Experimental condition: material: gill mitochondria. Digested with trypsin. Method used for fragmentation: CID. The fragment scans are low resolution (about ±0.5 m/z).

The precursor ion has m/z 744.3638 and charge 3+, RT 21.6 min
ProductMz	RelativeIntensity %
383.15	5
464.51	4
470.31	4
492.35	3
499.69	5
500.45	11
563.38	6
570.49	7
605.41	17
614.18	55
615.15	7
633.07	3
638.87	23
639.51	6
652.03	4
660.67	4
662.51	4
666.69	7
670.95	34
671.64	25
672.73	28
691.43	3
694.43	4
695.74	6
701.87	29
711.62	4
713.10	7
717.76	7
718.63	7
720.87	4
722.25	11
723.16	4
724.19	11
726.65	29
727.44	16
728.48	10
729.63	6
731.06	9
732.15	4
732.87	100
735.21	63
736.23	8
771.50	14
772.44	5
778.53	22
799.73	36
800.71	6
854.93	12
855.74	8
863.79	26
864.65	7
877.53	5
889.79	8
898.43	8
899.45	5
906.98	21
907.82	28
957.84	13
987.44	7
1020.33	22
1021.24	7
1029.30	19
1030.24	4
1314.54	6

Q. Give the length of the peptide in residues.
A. The peptide is 20 residues long.

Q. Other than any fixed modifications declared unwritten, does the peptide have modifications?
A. Modifications to report: none.

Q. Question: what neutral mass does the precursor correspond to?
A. Using (m/z − 1.00728) × 3, the mass is 2230.070 Da.

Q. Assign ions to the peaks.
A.
y3-H2O: 383.15
y4-H2O: 470.31
y11(2+): 614.18
y17(3+): 638.87
y12(2+): 670.95
y18(3+): 672.73
b13-H2O(2+) or b13-NH3(2+): 722.25
b13(2+): 731.06
y13(2+): 735.21
y7: 771.50
y7 M+1: 772.44
y14(2+): 799.73
y15-NH3(2+) or y15-H2O(2+): 854.93
y15(2+) or b16-H2O(2+): 863.79
y16(2+) or b17-H2O(2+): 906.98
y17(2+): 957.84
b9-H2O: 987.44
b19-H2O(2+) or b19-NH3(2+): 1020.33
b19(2+): 1029.30

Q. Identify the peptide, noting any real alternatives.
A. ESTTSQEKNPMARPSVSPER
How sure: confident